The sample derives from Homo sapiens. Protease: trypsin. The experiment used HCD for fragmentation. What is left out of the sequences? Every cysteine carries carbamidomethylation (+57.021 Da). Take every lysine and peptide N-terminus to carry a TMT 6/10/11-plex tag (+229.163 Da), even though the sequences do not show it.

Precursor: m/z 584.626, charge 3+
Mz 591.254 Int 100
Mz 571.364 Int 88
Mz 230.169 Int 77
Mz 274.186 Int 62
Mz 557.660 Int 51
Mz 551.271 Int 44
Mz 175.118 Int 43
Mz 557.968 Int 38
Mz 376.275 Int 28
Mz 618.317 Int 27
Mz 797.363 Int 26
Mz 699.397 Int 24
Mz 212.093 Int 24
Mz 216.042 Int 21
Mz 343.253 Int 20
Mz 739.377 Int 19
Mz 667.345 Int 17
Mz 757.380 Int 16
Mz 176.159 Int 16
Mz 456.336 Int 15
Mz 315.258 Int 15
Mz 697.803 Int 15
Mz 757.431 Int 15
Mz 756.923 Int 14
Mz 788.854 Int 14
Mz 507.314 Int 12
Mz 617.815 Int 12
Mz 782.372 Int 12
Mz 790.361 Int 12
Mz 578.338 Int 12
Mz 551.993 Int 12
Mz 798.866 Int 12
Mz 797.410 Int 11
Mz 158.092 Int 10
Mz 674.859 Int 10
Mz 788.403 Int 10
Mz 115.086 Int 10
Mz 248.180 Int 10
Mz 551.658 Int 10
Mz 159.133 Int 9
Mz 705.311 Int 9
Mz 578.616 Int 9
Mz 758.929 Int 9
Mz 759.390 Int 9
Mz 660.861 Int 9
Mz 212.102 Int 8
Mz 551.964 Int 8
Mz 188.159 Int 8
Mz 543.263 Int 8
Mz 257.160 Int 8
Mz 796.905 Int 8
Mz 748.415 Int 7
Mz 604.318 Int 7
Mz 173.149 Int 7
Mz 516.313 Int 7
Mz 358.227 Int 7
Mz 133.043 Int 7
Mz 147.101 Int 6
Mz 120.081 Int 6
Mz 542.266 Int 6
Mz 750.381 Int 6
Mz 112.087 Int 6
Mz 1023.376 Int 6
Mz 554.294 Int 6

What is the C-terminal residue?
It is lysine (K).

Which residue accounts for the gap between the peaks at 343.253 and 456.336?
The match is leucine or isoleucine (L/I): gap 113.083, residue mass 113.084.

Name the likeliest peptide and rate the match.
LLDY(+79.97)RDCMK
ID confidence: near certain, 99%

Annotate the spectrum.
imm(R-NH3) 112.087, imm(C(cam)) 133.043, imm(Y(ph)) 216.042, whole tag 230.169, a1+ 315.258, b1+ 343.253, y1+ 376.275, b2+ 456.336, y2+ 507.314, b6++ 543.263, p-H3PO4+++ 551.964, b3+ 571.364, p-H2O+++ 578.616, y6++ 591.254, y3+ 667.345, y8++ 705.311, y4+ 782.372

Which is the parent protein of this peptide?
Dedicator of cytokinesis protein 3 (DOCK3, Q8IZD9), residues 1200 to 1208 (not unique: other genes encoding it, 1).

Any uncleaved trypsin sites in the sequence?
Missed cleavages: 1; C-terminal to R5.

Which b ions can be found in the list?
b1, b2, b3 and b6.

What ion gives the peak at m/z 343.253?
Peak at m/z 343.253, assigned b1+: the first residue (L), charge 1+.